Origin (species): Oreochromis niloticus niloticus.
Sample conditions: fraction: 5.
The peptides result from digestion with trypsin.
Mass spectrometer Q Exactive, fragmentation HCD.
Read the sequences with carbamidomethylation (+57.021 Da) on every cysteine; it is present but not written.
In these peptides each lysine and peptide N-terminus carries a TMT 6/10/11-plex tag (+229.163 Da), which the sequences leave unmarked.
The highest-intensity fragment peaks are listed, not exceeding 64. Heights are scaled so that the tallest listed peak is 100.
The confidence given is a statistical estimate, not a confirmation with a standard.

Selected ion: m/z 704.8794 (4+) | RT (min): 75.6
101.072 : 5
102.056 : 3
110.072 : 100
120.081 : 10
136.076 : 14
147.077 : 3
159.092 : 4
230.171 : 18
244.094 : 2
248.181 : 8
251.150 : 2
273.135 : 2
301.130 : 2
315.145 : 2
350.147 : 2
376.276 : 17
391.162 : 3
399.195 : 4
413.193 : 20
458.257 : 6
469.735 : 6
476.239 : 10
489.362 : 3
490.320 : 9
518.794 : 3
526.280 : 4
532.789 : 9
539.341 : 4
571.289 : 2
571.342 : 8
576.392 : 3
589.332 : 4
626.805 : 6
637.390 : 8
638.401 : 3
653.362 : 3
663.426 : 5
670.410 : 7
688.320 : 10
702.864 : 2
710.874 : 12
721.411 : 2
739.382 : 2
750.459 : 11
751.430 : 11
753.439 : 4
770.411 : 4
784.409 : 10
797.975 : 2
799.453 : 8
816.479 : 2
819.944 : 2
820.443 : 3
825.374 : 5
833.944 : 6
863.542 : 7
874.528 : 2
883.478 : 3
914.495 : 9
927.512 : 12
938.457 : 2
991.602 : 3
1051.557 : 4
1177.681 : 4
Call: NNLVEQHIQDFVVHYNFNK - 0.99
Modifications: only the fixed ones; Calculated monoisotopic mass: 2815.4811 Da; Mass error: +2.6 ppm; Explained intensity: 66%; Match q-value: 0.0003; Source protein: Dolichyl-diphosphooligosaccharide--protein glycosyltransferase subunit 1 (RPN1, A0A669DJP6); Organism: Oreochromis niloticus; Neutral mass: 2815.488 Da; Residues the ladder does not order: N1-N2
Fragment annotation:
m/z 101.072: Q immonium
m/z 102.056: E immonium
m/z 110.072: H immonium
m/z 120.081: F immonium
m/z 136.076: Y immonium
m/z 230.171: intact tag
m/z 244.094: int(QD)
m/z 251.150: int(HI)
m/z 273.135: int(HY-CO)
m/z 301.130: int(HY)
m/z 376.276: y1
m/z 391.162: int(QDF)
m/z 458.257: b2
m/z 490.320: y2
m/z 526.280: y6 2+
m/z 532.789: b7 2+
m/z 571.342: b3
m/z 589.332: b8 2+
m/z 637.390: y3
m/z 653.362: b9 2+
m/z 670.410: b4
m/z 710.874: b10 2+
m/z 751.430: y4
m/z 784.409: b11 2+
m/z 799.453: b5
m/z 833.944: b12 2+
m/z 883.478: b13 2+
m/z 914.495: y5
m/z 927.512: b6
m/z 1051.557: y6